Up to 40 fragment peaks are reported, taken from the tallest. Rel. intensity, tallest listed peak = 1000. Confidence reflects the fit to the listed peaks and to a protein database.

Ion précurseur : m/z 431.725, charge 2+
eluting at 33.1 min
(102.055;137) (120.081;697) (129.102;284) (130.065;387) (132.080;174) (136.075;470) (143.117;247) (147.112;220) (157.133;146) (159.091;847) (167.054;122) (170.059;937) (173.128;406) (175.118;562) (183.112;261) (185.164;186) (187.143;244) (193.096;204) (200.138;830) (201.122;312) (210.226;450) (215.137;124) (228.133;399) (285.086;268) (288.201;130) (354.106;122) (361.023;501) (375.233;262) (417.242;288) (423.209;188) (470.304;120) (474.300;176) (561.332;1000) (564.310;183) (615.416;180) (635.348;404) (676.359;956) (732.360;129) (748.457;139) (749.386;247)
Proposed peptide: WDSVSLR - 0.99
Modified residues: none
Matched intensity: 30%
Backbone bonds with an ion: 6 of 6
Measured neutral mass: 861.435 Da
Termini: one end was not made by the enzyme
Residues whose order the peaks leave open: none
Fragment annotation: imm. W = 159.091, y(1)+ = 175.118, y(2)+ = 288.201, y(3)+ = 375.233, parent-NH3++ = 423.209, y(4)+ = 474.300, y(5)+ = 561.332, y(6)+ = 676.359

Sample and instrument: The material is from Actinia fragacea. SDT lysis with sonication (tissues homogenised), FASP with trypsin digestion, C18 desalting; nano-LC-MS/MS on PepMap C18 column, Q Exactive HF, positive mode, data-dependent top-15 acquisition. Conditions of this sample: extract: SDT buffer protein extract, trypsin digest. Digest: trypsin. Spectra from Q Exactive HF.